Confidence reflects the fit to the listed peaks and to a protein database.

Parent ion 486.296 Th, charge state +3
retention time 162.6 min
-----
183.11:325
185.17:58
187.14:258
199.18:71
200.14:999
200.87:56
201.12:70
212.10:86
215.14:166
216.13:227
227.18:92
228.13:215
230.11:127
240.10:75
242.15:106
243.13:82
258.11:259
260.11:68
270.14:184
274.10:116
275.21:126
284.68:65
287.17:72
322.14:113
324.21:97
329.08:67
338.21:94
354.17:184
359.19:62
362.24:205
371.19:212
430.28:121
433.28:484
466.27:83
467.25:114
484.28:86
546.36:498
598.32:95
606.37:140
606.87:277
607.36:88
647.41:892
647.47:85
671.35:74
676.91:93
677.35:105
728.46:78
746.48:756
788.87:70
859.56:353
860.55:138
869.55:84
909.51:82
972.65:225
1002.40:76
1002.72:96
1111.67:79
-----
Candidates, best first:
1) NLQELLVTLASKK | very high
Elemental formula: C65H117N17O20; Calculated mass: 1455.8661 Da; Explained intensity: 74%; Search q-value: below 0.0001; Species: Chlorobaculum tepidum; Residues whose order the peaks leave open: N1-L2, Q3-E4
Ion assignments: 183.11 [internal VT-H2O]; 187.14 [internal TL-CO]; 199.18 [internal LL-CO]; 200.14 [a_2+]; 201.12 [internal VT]; 215.14 [internal TL]; 216.13 [internal SK]; 227.18 [internal LL]; 228.13 [b_2+]; 230.11 [internal QE-CO]; 240.10 [internal QE-H2O]; 242.15 [internal LQ]; 243.13 [internal EL]; 258.11 [internal QE]; 275.21 [y_2+]; 287.17 [internal ASK]; 324.21 [y_6++]; 362.24 [y_3+]; 371.19 [internal LQE]; 430.28 [y_8++]; 433.28 [y_4+]; 484.28 [internal LQEL]; 546.36 [y_5+]; 598.32 [b_5+]; 606.37 [y_11-H2O++]; 647.41 [y_6+]; 728.46 [y_7-H2O+]; 746.48 [y_7+]; 859.56 [y_8+]; 972.65 [y_9+]

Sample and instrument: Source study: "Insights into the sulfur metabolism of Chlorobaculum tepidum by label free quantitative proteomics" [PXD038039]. Sampled organism(s): Chlorobaculum tepidum TLS. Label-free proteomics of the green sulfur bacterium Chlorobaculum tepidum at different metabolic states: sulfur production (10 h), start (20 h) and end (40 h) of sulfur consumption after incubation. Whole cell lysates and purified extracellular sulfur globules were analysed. Conditions of this sample: material: whole cell lysate; time: 40 hours post incubation. Digest: trypsin. Frag. method: HCD.